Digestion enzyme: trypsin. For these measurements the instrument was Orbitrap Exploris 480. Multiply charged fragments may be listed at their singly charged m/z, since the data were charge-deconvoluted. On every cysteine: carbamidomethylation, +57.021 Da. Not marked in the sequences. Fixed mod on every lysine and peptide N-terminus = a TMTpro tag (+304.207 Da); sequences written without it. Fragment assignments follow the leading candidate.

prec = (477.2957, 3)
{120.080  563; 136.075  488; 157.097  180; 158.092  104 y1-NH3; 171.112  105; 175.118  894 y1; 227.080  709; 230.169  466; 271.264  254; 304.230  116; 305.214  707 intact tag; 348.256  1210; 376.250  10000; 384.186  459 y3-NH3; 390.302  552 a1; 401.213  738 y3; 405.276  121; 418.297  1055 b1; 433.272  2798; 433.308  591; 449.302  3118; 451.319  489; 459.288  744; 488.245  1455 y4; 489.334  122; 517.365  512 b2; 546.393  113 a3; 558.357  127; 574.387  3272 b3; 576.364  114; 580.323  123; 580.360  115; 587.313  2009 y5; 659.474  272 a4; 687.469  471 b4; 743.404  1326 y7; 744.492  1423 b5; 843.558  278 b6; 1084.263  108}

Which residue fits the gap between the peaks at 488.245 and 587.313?
A difference of 99.068 is observed; it matches valine (V), residue mass 99.068.

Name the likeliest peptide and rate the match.
1) LVGIGVVSPER (confidence 0.99)